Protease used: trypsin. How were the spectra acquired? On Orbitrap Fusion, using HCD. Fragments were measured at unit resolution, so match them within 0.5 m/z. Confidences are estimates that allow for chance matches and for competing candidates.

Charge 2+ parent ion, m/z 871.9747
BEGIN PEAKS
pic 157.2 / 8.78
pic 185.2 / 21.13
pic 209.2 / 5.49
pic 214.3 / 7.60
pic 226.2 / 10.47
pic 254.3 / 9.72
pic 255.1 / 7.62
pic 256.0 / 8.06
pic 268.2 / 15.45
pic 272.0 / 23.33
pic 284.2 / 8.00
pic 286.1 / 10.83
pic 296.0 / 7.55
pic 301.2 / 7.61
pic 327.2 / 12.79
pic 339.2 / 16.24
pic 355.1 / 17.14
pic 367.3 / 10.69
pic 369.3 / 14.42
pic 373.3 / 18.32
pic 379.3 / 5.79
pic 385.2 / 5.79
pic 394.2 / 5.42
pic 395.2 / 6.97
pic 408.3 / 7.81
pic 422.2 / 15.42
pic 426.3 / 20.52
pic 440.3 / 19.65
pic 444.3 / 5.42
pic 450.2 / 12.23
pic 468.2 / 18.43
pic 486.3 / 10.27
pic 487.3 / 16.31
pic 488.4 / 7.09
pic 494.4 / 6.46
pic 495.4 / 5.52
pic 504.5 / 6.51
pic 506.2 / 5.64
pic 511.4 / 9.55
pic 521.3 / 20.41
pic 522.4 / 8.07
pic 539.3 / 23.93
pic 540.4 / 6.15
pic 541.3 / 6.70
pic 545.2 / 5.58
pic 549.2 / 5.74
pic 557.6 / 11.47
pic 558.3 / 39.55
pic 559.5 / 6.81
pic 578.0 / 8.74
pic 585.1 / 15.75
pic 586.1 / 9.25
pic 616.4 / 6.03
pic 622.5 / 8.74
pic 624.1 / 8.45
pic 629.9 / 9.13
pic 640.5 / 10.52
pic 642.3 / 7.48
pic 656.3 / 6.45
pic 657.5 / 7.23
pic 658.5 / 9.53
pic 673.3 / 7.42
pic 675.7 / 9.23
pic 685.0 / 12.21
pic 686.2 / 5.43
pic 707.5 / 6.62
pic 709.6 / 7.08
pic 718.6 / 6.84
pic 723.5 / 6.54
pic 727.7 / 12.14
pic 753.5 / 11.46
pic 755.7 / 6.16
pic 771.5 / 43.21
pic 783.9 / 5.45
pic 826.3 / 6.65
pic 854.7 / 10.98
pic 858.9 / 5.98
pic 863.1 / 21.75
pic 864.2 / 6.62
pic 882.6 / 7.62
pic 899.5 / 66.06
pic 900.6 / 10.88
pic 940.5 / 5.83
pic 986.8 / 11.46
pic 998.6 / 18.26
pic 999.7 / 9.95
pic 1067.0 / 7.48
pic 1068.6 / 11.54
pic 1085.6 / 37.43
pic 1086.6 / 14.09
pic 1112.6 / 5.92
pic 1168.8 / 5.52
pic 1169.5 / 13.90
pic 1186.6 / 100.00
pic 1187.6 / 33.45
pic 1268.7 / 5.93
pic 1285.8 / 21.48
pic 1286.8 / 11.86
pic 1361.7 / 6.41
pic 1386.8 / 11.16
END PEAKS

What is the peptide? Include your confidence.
{"LATATVTSVQNVANTPR": 0.99}

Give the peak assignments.
  157.2 a2 or y1-H2O
  185.2 b2
  254.3 y2-H2O
  268.2 b3-H2O
  286.1 b3
  339.2 b4-H2O
  373.3 y3
  440.3 b5-H2O
  450.2 y8++
  487.3 y4
  488.4 y4 13C
  539.3 b6-H2O
  541.3 y5-NH3
  558.3 y5
  559.5 y5 13C
  640.5 b7-H2O or y6-NH3
  657.5 y6
  658.5 b7
  753.5 y7-H2O
  771.5 y7
  863.1 precursor-H2O++
  882.6 y8-NH3
  899.5 y8
  900.6 y8 13C
  998.6 y9
  999.7 y9 13C
  1068.6 b11-H2O
  1085.6 y10
  1186.6 y11
  1187.6 y11 13C
  1268.7 y12-NH3
  1285.8 y12
  1286.8 y12 13C
  1386.8 y13

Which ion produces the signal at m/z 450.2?
The signal at m/z 450.2 is annotated y8++: the last 8 residues (QNVANTPR), charge 2+.

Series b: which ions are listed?
b2, b3 and b7.